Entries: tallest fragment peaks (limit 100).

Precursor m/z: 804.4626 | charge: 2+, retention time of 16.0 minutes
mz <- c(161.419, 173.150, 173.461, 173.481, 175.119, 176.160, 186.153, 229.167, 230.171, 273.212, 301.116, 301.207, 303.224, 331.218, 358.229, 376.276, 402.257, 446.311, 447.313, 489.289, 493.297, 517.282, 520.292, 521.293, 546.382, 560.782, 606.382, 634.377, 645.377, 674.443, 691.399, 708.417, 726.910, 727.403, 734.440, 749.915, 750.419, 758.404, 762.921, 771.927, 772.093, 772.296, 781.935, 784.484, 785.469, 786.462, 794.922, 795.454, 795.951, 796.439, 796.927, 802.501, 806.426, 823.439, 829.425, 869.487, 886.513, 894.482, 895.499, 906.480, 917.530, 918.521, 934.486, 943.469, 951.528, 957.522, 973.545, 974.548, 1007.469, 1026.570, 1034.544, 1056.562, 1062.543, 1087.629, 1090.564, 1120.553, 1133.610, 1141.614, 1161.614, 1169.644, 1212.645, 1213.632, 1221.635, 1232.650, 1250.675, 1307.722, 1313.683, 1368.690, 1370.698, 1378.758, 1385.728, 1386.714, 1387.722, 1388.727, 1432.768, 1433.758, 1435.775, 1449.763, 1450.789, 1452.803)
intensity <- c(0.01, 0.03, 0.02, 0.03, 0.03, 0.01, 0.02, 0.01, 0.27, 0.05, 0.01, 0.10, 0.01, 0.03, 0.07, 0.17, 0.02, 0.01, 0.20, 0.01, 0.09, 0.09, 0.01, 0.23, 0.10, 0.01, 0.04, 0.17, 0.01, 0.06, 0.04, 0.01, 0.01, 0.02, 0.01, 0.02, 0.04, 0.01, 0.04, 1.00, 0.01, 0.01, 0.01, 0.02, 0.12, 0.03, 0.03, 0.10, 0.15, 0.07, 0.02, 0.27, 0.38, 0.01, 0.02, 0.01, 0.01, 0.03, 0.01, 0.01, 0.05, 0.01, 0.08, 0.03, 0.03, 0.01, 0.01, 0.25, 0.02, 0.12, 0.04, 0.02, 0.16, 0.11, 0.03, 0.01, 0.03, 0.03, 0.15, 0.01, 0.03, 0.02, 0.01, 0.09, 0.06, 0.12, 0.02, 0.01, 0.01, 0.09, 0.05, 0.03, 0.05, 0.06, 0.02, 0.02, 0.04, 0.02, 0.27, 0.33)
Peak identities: y1 at 376.28 | y2 at 447.31 | y3 at 546.38 | y4 at 674.44 | y5 at 802.50 | y6 at 917.53 | y7 at 974.55 | y8 at 1087.63 | y10 at 1307.72 | b1 at 301.21 | b2 at 358.23 | b3 at 521.29 | b4 at 634.38 | b5 at 691.40 | b6 at 806.43 | b7 at 934.49 | b8 at 1062.54 | b9 at 1161.61 | b10 at 1232.65 | y5-17 at 785.47 | y7-17 at 957.52 | a1 at 273.21 | a3 at 493.30 | a4 at 606.38 | a8 at 1034.54 | a9 at 1133.61 | precursor-18(2+) at 795.45 | precursor-17(2+) at 795.95 | int(GDQ) at 301.12 | whole tag at 230.17
Leading candidate: (tmt)-AGYIGDQQVAK(tmt) (prob. 99%)
Elemental formula: C66[13C]8H120N16[15N]2O21
Calculated mass: 1606.9085 Da
Error: +1.4 ppm
Taxon: Chlamydomonas reinhardtii
Order taken from the database: none
Probable co-eluting peptide: (tmt)-TADGM(ox)TANLLQAR/2 at m/z 803.93, with y1 at 175.12 | b2 at 402.26 | b3 at 517.28 | y8 at 886.51 | b8 at 1007.47 | y10 at 1090.56 | b9 at 1120.55

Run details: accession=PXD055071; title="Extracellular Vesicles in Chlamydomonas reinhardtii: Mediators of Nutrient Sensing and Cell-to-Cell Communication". The sample comes from Chlamydomonas reinhardtii. The study examines extracellular vesicles released by the green microalga Chlamydomonas reinhardtii at different growth stages and under nitrogen depletion. EV proteomes were compared across logarithmic growth, nitrogen depletion and plateau (stationary) stage cultures, each in triplicate. The sample: material: extracellular vesicles from culture medium. Proteins were proteolysed with trypsin. The mass spectrometer used was Orbitrap Fusion, with HCD as the fragmentation method.